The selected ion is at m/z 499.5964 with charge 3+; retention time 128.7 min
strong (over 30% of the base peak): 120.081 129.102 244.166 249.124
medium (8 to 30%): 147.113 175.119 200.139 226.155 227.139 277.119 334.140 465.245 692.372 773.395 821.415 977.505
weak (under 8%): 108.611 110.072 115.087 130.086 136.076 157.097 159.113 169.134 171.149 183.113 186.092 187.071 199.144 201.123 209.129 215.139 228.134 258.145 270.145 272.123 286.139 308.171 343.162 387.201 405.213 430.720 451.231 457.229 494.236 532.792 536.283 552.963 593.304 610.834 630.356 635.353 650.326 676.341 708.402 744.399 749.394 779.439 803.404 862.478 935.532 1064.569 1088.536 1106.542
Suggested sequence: FEGVEGVAHVIDPK
Probability: 0.99
Theoretical neutral mass: 1495.7671 Da
Bond coverage: 8 of 13
Protein: Dynein heavy chain, cytoplasmic (Dhc64C, P37276)
Species: Drosophila melanogaster
Precursor neutral mass: 1495.767 Da
Order taken from the database: F1-E2, G6-V7, H9-D12
Ion assignments:
| m/z | ion |
|---|---|
| 110.072 | imm(H) |
| 120.081 | imm(F) |
| 129.102 | y1-H2O |
| 130.086 | y1-NH3 |
| 147.113 | y1 |
| 157.097 | int GV |
| 187.071 | int EG |
| 226.155 | y2-H2O |
| 227.139 | y2-NH3 |
| 228.134 | int GVA |
| 244.166 | y2 |
| 249.124 | a2 |
| 277.119 | b2 |
| 286.139 | int EGV |
| 308.171 | int VAH |
| 334.140 | b3 |
| 343.162 | int GVEG |
| 465.245 | int HVID |
| 532.792 | y10^2+ |
| 610.834 | y12^2+ |
| 708.402 | y6 |
| 779.439 | y7 |
| 935.532 | y9 |
| 1064.569 | y10 |

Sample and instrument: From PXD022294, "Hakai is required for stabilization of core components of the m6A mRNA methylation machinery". Species: Drosophila melanogaster. Conditions of this sample: strain: S2R+; material: cells; genotype: control knockdown (lacZ dsRNA). Proteins were cut into peptides with trypsin. Instrument used: Q Exactive Plus. Fragmentation used: HCD.